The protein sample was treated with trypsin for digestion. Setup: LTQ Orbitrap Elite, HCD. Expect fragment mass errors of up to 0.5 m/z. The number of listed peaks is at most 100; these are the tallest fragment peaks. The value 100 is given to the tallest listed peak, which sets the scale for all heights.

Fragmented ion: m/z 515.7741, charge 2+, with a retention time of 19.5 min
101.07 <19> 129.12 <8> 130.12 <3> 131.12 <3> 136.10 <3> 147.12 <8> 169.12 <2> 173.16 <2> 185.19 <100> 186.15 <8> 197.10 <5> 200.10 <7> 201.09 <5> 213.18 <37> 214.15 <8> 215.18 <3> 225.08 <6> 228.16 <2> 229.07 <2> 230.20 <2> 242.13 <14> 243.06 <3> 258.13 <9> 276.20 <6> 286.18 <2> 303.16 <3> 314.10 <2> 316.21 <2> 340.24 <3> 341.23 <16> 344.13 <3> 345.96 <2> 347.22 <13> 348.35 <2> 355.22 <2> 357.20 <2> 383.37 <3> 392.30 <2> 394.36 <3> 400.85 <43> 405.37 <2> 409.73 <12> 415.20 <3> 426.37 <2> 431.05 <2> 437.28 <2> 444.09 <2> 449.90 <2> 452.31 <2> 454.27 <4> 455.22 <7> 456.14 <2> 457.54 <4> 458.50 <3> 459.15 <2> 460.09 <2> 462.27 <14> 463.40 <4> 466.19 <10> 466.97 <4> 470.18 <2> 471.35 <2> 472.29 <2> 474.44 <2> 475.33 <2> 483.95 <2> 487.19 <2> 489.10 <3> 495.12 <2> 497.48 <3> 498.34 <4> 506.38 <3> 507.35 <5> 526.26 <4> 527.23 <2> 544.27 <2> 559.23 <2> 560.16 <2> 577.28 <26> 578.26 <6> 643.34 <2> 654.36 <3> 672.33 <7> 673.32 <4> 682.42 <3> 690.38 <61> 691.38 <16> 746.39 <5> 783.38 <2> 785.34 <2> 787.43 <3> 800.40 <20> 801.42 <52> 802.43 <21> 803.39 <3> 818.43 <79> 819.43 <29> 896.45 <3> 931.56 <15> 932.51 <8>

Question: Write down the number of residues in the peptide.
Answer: It has 9 residues.

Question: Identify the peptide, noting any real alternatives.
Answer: VLQLDDAEK [confident, 99%]

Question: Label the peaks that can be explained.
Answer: 185.19 = a2+; 818.43 = y7+; 690.38 = y6+; 801.42 = y7-NH3+; 400.85 = y7-H2O++; 213.18 = b2+; 819.43 = y7+ 13C; 577.28 = y5+; 802.43 = y7-NH3+ 13C; 800.40 = y7-H2O+; 341.23 = b3+; 691.38 = y6+ 13C; 931.56 = y8+; 462.27 = y4+; 347.22 = y3+; 409.73 = y7++; 466.19 = y8++; 258.13 = y2-H2O+; 932.51 = y8+ 13C; 147.12 = y1+; 129.12 = y1-H2O+; 672.33 = y6-H2O+; 276.20 = y2+; 578.26 = y5+ 13C; 463.40 = y4+ 13C; 454.27 = b4+; 559.23 = y5-H2O+; 437.28 = b4-NH3+